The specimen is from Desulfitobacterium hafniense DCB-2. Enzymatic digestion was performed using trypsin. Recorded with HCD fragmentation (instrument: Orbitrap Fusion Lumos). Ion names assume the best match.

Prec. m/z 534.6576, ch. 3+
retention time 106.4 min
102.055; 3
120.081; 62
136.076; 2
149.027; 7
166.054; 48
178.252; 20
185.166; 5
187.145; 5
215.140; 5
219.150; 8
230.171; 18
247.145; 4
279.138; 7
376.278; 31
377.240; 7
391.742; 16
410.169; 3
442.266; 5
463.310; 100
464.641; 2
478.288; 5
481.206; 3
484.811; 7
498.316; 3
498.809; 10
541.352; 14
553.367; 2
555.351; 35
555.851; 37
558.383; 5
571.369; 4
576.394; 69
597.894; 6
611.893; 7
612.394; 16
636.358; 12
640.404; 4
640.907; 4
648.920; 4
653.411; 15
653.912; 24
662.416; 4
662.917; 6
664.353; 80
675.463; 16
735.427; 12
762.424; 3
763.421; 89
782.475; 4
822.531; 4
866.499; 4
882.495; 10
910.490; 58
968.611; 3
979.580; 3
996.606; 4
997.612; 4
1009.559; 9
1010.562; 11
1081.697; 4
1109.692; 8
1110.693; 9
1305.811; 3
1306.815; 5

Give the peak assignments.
[(166.054, "y1 +M[Oxidation]"), (279.138, "y2 +I"), (782.475, "b5"), (391.742, "b5^2"), (442.266, "b6^2 +T"), (996.606, "b7 +I"), (498.809, "b7^2"), (1109.692, "b8 +L"), (555.351, "b8^2"), (611.893, "b9^2 +I"), (662.416, "b10^2 +T"), (102.055, "y1-64"), (215.140, "y2-64"), (553.367, "b3-17"), (866.499, "b6-17"), (979.580, "b7-17"), (1305.811, "b10-18"), (653.411, "b10-18^2"), (968.611, "a7"), (1081.697, "a8"), (230.171, "intact tag"), (555.851, "b8^2 isotope"), (653.912, "b10-18^2 isotope"), (662.917, "b10^2 isotope"), (997.612, "b7 isotope"), (1110.693, "b8 isotope"), (1306.815, "b10-18 isotope")]

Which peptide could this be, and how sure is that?
- [TMT6plex]-AIRPDTILITIM[Oxidation], near certain, 99%

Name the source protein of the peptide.
Cysteine desulfurase IscS (iscS, B8FQR1), residues 136 to 147.

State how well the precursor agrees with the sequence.
Calc. m/z 534.6548, error +5.3 ppm.

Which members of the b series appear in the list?
b5, b6, b7, b8, b9 and b10.